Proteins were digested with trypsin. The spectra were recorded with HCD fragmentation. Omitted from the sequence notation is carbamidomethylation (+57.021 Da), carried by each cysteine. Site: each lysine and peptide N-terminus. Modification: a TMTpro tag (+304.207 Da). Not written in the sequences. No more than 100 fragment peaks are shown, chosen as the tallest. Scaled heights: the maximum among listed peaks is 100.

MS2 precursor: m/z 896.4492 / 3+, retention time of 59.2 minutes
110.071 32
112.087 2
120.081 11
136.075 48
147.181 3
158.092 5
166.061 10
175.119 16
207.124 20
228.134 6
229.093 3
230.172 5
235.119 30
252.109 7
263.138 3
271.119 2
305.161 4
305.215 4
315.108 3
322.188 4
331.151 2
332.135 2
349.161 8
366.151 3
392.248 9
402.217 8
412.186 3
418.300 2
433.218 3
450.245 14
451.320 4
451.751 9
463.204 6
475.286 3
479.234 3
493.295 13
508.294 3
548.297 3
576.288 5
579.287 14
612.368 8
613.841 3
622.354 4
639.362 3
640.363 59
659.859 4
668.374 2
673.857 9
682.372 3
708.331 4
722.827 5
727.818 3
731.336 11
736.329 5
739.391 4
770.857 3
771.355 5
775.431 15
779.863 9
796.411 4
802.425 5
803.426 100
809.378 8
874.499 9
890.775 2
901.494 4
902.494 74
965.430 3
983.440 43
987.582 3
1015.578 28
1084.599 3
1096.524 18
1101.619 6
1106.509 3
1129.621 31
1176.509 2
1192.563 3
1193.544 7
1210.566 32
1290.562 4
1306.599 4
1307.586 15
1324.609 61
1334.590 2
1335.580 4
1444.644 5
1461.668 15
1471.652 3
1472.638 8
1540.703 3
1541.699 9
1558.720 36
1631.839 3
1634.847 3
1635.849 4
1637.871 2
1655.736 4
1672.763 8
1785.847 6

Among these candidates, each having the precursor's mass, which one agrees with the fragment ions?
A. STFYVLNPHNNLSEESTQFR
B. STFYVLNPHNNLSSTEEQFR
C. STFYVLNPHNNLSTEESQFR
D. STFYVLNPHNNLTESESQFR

B, which is STFYVLNPHNNLSSTEEQFR. Matches (b and y ions) = 23 for A, 26 for B, 23 for C and 23 for D.

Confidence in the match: very high, 99%
Assigned peaks: 110.071 = imm(H), 112.087 = imm(R-NH3), 120.081 = imm(F), 136.075 = imm(Y), 158.092 = y_1-NH3, 175.119 = y_1, 207.124 = int PH-CO, 228.134 = int LN, 229.093 = int NN, 235.119 = int PH, 252.109 = int HN, 263.138 = int YV, 305.161 = y_2-NH3, 305.215 = tag ion, 322.188 = y_2, 349.161 = int NPH, 366.151 = int HNN, 392.248 = b_1, 412.186 = int TFY, 433.218 = y_3-NH3, 450.245 = y_3, 463.204 = int NPHN, 475.286 = b_2-H2O, 479.234 = int HNNL, 493.295 = b_2, 576.288 = int PHNNL, 579.287 = y_4, 612.368 = a_3, 622.354 = b_3-H2O, 640.363 = b_3, 673.857 = b_9-NH3++, 682.372 = b_9++, 708.331 = y_5, 722.827 = y_12-NH3++, 731.336 = y_12++, 739.391 = b_10++, 770.857 = y_13-H2O++, 771.355 = y_13-NH3++, 775.431 = a_4, 779.863 = y_13++, 796.411 = b_11++, 803.426 = b_4, 809.378 = y_6, 874.499 = a_5, 890.775 = p-NH3+++, 902.494 = b_5, 965.430 = y_8-H2O, 983.440 = y_8, 987.582 = a_6, 1015.578 = b_6, 1096.524 = y_9, 1101.619 = a_7, 1129.621 = b_7, 1192.563 = y_10-H2O, 1193.544 = y_10-NH3, 1210.566 = y_10, 1306.599 = y_11-H2O, 1307.586 = y_11-NH3, 1324.609 = y_11, 1444.644 = y_12-NH3, 1461.668 = y_12, 1540.703 = y_13-H2O, 1541.699 = y_13-NH3, 1558.720 = y_13, 1655.736 = y_14-NH3, 1672.763 = y_14, 1785.847 = y_15